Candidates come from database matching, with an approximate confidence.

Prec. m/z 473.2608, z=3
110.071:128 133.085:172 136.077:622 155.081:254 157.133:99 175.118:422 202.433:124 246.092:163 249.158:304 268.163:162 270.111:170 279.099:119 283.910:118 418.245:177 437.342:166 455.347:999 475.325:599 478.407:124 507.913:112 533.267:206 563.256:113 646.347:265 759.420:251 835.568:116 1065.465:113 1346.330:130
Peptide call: IYDPGIILDKDR (confidence 0.90)
Modified residues: none | Formula: C64H104N16O20 | Matched intensity: 35% | Bond coverage: 4 of 11 | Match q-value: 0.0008 | Protein match: Putative diacylated glycolipid transporter LprF (lprF, P9WK47) | Residues: 149-160 | Organism: Mycobacterium tuberculosis | Precursor neutral mass: 1416.761 Da | Order not shown by the fragments: I1-I7, K10-D11
Peak assignments: immonium Y = 136.077, y(1) = 175.118, a(2) = 249.158, DPG internal = 270.111, y(3) = 418.245, y(4) = 533.267, y(5) = 646.347

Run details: The origin of the sample is Mycobacterium tuberculosis. Sample conditions: material: cells; medium: Middlebrook 7H9 with OADC; extract: whole-cell lysate, in-gel trypsin digest. Digested with trypsin. The peptides were measured on Q Exactive.